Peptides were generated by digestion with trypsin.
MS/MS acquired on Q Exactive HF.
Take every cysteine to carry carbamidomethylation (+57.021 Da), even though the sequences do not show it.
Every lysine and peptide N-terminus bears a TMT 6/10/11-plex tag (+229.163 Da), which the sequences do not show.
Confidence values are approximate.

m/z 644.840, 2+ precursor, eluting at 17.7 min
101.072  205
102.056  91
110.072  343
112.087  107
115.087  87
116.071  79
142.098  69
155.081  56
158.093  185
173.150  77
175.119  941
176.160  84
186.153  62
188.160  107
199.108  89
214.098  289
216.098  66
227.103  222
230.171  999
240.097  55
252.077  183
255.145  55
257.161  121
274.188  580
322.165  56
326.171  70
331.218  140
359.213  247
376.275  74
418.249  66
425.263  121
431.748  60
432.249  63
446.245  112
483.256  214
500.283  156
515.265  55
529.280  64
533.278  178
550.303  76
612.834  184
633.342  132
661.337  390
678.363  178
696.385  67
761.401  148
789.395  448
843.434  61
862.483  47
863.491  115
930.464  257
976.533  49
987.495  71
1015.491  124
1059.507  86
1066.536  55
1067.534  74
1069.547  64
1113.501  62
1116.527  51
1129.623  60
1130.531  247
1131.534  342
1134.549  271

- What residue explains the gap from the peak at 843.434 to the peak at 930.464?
  Taking the difference yields 87.030, in agreement with serine (S), residue mass 87.032.

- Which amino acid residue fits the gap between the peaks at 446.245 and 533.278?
  Difference 87.033, in line with serine (S) (residue mass 87.032).

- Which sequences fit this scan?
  {"ESSQQPEVR": "99%"}

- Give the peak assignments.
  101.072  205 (immonium Q)
102.056  91 (immonium E)
110.072  343 (n/a)
112.087  107 (immonium R-NH3)
115.087  87 (n/a)
116.071  79 (n/a)
142.098  69 (n/a)
155.081  56 (n/a)
158.093  185 (y1-NH3)
173.150  77 (n/a)
175.119  941 (y1)
176.160  84 (n/a)
186.153  62 (n/a)
188.160  107 (n/a)
199.108  89 (int PE-CO)
214.098  289 (n/a)
216.098  66 (int SQ)
227.103  222 (int PE)
230.171  999 (whole tag)
240.097  55 (n/a)
252.077  183 (n/a)
255.145  55 (n/a)
257.161  121 (y2-NH3)
274.188  580 (y2)
322.165  56 (n/a)
326.171  70 (int PEV)
331.218  140 (a1)
359.213  247 (b1)
376.275  74 (n/a)
418.249  66 (a2)
425.263  121 (n/a)
431.748  60 (n/a)
432.249  63 (n/a)
446.245  112 (b2)
483.256  214 (y4-NH3)
500.283  156 (y4)
515.265  55 (b3-H2O)
529.280  64 (n/a)
533.278  178 (b3)
550.303  76 (n/a)
612.834  184 (n/a)
633.342  132 (a4)
661.337  390 (b4)
678.363  178 (n/a)
696.385  67 (n/a)
761.401  148 (a5)
789.395  448 (b5)
843.434  61 (y7)
862.483  47 (n/a)
863.491  115 (n/a)
930.464  257 (y8)
976.533  49 (n/a)
987.495  71 (a7)
1015.491  124 (b7)
1059.507  86 (n/a)
1066.536  55 (n/a)
1067.534  74 (n/a)
1069.547  64 (n/a)
1113.501  62 (n/a)
1116.527  51 (n/a)
1129.623  60 (n/a)
1130.531  247 (n/a)
1131.534  342 (n/a)
1134.549  271 (n/a)

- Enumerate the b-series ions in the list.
  b1, b2, b3, b4, b5 and b7.

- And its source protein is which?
  NAD-capped RNA hydrolase NUDT12 (Nudt12, Q9DCN1), residues 167 to 175.

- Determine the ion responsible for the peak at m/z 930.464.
  Identity of m/z 930.464: y8 - the last 8 residues (SSQQPEVR), charge 1+.

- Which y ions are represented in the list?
  y1, y2, y4, y7 and y8.